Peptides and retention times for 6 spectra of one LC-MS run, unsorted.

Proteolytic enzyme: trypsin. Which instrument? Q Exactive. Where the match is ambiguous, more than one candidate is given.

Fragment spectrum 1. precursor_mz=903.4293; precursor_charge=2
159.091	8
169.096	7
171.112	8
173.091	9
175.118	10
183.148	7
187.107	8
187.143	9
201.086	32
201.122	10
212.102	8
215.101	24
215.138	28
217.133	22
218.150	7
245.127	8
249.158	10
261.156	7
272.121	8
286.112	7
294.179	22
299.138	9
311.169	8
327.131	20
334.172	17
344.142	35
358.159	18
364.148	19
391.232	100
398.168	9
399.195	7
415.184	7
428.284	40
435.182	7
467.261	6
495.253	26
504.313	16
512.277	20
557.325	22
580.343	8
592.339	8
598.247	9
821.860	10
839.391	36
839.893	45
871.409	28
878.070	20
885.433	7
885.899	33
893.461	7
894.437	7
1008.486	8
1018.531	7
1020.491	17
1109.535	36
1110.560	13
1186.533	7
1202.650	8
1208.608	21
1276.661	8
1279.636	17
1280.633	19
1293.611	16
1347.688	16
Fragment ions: y2 +FK = 294.179; y5 +LNA = 592.339; y8 +TEA = 893.461; y9 +D = 1008.486; y10 +T = 1109.535; y11 +V = 1208.608; y12 +A = 1279.636; b2 +AE = 201.086; b3 +Y = 364.148; b5 +YA = 598.247; a2 = 173.091; y12 iso1 = 1280.633
Top hit: AEYYAVTDTEALNAFK
Confidence in the match: 99%
RT (min): 109.5

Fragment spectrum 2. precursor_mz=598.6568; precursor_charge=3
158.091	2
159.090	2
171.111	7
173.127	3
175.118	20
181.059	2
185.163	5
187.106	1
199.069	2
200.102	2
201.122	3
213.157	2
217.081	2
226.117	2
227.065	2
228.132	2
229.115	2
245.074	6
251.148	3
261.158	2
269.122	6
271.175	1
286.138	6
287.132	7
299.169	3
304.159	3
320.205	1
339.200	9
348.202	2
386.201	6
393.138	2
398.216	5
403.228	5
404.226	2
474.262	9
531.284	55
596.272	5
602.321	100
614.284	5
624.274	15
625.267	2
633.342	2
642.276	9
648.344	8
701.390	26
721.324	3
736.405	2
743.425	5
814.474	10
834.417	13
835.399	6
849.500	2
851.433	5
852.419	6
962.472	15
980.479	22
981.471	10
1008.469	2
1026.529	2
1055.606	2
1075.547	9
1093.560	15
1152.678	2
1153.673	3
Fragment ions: y1 +R = 175.118; y2 +E = 304.159; y3 +V = 403.228; y4 +A = 474.262; y5 +G = 531.284; y6 +A = 602.321; y7 +V = 701.390; y8 +L = 814.474; y10 +LQ = 1055.606; y11 +P = 1152.678; b2 +ED = 245.074; b5 +FLH = 642.276; b7 +PL = 852.419; b8 +Q = 980.479; b9 +L = 1093.560; y1-NH3 = 158.091; y2-NH3 = 287.132; y3-NH3 = 386.201; b2-H2O = 227.065; b5-H2O = 624.274; b6-H2O = 721.324; b7-H2O = 834.417; b8-H2O = 962.472; b9-H2O = 1075.547; a2 = 217.081; VA internal = 171.111; LV-CO internal = 185.163; AGA internal = 200.102; VE-CO internal = 201.122; LV internal = 213.157; VAG internal = 228.132; VE internal = 229.115; LH internal = 251.148; FL internal = 261.158; VAGA internal = 299.169; PLQ internal = 339.200; LHP internal = 348.202; FLH internal = 398.216
Top hit: EDFLHPLQLVAGAVER
Confidence in the match: 99%
RT (min): 136.3

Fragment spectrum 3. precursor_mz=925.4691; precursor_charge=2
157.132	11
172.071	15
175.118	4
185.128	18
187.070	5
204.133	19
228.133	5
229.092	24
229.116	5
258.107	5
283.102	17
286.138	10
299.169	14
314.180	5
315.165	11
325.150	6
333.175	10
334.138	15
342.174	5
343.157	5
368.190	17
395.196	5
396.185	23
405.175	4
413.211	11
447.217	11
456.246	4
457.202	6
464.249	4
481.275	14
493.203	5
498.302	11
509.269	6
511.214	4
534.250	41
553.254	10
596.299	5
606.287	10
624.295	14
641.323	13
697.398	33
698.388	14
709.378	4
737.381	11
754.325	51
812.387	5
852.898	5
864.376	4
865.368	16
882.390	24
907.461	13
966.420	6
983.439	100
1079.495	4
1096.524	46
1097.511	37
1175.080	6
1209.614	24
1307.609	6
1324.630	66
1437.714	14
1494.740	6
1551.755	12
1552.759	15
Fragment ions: y2 +GK = 204.133; y3 +E = 333.175; y4 +N = 447.217; y5 +S = 534.250; y7 +GY = 754.325; y8 +Q = 882.390; y9 +T = 983.439; y10 +I = 1096.524; y11 +L = 1209.614; y12 +D = 1324.630; y13 +I = 1437.714; y14 +G = 1494.740; y15 +G = 1551.755; b2 +LA = 185.128; b3 +N = 299.169; b5 +GG = 413.211; b7 +ID = 641.323; y3-H2O = 315.165; y8-H2O = 864.376; y8-NH3 = 865.368; y9-NH3 = 966.420; y10-NH3 = 1079.495; y11-H2O++ = 596.299; y12-NH3 = 1307.609; b5-NH3 = 396.185; b6-NH3 = 509.269; b7-NH3 = 624.295; b8-NH3 = 737.381; a2 = 157.132; NG internal = 172.071; EG internal = 187.070; GGI internal = 228.133; NGG internal = 229.092; ID internal = 229.116; GID internal = 286.138; NGGI internal = 342.174; GGID internal = 343.157; y15 iso1 = 1552.759
Top hit: LANGGIDLITQGYSNEGK
Confidence in the match: 99%
RT (min): 95.3

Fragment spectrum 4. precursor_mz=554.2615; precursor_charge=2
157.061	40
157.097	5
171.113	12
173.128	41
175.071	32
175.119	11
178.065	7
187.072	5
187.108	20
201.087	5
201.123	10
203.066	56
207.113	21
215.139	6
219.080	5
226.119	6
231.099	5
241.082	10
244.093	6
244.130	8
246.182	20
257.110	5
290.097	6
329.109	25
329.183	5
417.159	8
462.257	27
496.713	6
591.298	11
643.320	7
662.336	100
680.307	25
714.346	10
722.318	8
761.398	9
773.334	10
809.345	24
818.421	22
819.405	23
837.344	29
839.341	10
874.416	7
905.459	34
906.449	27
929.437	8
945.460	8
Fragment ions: y2 +VK = 246.182; y4 +SE = 462.257; y5 +E = 591.298; y6 +A = 662.336; y7 +V = 761.398; y8 +G = 818.421; y9 +S = 905.459; b2 +SD = 203.066; b3 +S = 290.097; b4-H2O = 329.109; a2 = 175.071; GV internal = 157.097; VA internal = 171.113; AE internal = 201.087; SGV-H2O internal = 226.119; SGV internal = 244.130; AESE internal = 417.159
Top hit: SDSGVAESEVK
Confidence in the match: 99%
RT (min): 25.9

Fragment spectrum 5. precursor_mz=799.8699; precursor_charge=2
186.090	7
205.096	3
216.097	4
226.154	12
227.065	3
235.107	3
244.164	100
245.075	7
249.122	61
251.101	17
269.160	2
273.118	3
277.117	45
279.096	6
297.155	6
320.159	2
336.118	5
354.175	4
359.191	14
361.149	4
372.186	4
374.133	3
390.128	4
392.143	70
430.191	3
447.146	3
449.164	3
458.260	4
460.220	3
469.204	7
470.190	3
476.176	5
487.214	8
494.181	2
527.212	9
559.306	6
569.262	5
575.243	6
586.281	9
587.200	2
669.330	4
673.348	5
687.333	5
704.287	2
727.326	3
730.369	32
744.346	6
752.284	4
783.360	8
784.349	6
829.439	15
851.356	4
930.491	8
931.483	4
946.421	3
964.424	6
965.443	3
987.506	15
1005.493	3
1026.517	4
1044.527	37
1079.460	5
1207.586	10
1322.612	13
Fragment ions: y2 +PK = 244.164; y3 +D = 359.191; y4 +V = 458.260; y5 +T = 559.306; y6 +N = 673.348; y7 +G = 730.369; y8 +V = 829.439; y9 +T = 930.491; y10 +G = 987.506; y11 +G = 1044.527; y12 +Y = 1207.586; y13 +D = 1322.612; b2 +FE = 277.117; b3 +D = 392.143; y2-H2O = 226.154; y11-H2O = 1026.517; b3-H2O = 374.133; b7-H2O = 752.284; b8-H2O = 851.356; a2 = 249.122; NT internal = 216.097; ED-H2O internal = 227.065; ED internal = 245.075; DY-CO internal = 251.101; GNT internal = 273.118; DY internal = 279.096; DYG internal = 336.118; TVGN internal = 372.186; NTVD internal = 430.191
Top hit: FEDYGGTVGNTVDPK
Confidence in the match: 99%
RT (min): 65.7

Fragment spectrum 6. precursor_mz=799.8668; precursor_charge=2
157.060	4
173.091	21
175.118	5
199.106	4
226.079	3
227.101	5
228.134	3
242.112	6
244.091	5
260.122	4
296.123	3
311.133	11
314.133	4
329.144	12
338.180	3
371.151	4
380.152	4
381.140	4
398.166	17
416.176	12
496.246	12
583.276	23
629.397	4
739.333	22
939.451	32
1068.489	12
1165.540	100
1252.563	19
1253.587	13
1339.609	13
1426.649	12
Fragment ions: y1 +R = 175.118; y2 +Y = 338.180; y4 +GT = 496.246; y6 +NE = 739.333; y8 +SI = 939.451; y9 +E = 1068.489; y10 +P = 1165.540; y10++ = 583.276; y11 +S = 1252.563; y12 +S = 1339.609; y13 +S = 1426.649; b2 +TA = 173.091; b3 +S = 260.122; b3-H2O = 242.112; b4-H2O = 329.144; b5-H2O = 416.176; PE-CO internal = 199.106; NE-H2O internal = 226.079; PE internal = 227.101; IN internal = 228.134; NE internal = 244.091; SPE-H2O internal = 296.123; SPE internal = 314.133
Top hit: TASSSPESINEGTYR
Confidence in the match: 99%
RT (min): 45.4